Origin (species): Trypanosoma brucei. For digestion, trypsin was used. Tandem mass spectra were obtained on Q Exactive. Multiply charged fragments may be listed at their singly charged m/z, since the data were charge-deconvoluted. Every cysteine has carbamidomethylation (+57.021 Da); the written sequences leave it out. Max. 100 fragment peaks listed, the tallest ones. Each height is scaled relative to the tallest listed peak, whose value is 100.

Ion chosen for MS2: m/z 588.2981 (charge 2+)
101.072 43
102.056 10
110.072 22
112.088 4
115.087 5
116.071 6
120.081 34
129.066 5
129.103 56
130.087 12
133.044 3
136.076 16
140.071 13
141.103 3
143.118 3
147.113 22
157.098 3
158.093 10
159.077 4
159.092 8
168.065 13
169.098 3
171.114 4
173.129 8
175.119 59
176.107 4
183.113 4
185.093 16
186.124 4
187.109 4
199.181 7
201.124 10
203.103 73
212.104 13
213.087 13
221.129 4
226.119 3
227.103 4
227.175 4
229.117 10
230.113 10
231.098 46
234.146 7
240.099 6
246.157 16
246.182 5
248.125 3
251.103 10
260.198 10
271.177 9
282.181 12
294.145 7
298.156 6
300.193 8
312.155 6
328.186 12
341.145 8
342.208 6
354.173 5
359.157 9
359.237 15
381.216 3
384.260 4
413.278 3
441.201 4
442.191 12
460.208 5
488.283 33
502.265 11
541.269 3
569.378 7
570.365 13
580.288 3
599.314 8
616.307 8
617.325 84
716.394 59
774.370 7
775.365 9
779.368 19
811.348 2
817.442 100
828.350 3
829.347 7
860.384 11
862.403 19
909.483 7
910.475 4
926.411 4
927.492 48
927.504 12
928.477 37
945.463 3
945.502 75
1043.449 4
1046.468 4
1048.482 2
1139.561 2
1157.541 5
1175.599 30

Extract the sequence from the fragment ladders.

The uncharged mass of the precursor at m/z 588.2981 (2+) is 1174.582 Da.

y ions in order from the C-terminus, measured from water plus a proton (19.018):
y1 175.119: +156.101 = R
y2 246.157: +71.038 = A
y3 359.237: +113.080 = L/I
y4 488.283: +129.046 = E
y5 617.325: +129.042 = E
y6 716.394: +99.069 = V
y7 817.442: +101.048 = T
y8 945.502: +128.060 = Q
The whole peptide (MH+) lies 230.09 above the last y ion, matching a gap (could be E + T, in either order)

b series, N-terminal end first, starting from the mass of a proton (1.007):
b2 231.098: +230.091 = a gap (could be E + T, or M + V, in either order)
b3 359.157: +128.059 = Q
b4 460.208: +101.051 = T

Sequence with mass gaps: <gap 230.091>QTVEELAR. Each L may be isoleucine.

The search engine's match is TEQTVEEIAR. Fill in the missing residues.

230.091 = TE (calculated 230.090)
Total: 1174.583 Da calculated, 1174.582 Da from the precursor.

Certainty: confident, 99%
Labelled peaks: 101.072 -> immonium Q; 102.056 -> immonium E; 112.088 -> immonium R-NH3; 158.093 -> y1-NH3; 173.129 -> int. TV-CO; 175.119 -> y1; 183.113 -> int. TV-H2O; 201.124 -> int. TV; 203.103 -> a2; 212.104 -> int. QT-H2O; 213.087 -> b2-H2O; 229.117 -> int. VE; 230.113 -> int. QT; 231.098 -> b2; 246.157 -> y2; 341.145 -> b3-H2O; 359.157 -> b3; 359.237 -> y3; 442.191 -> b4-H2O; 460.208 -> b4; 488.283 -> y4; 599.314 -> y5-H2O; 617.325 -> y5; 716.394 -> y6; 817.442 -> y7; 927.492 -> y8-H2O; 928.477 -> y8-NH3; 945.502 -> y8; 1175.599 -> p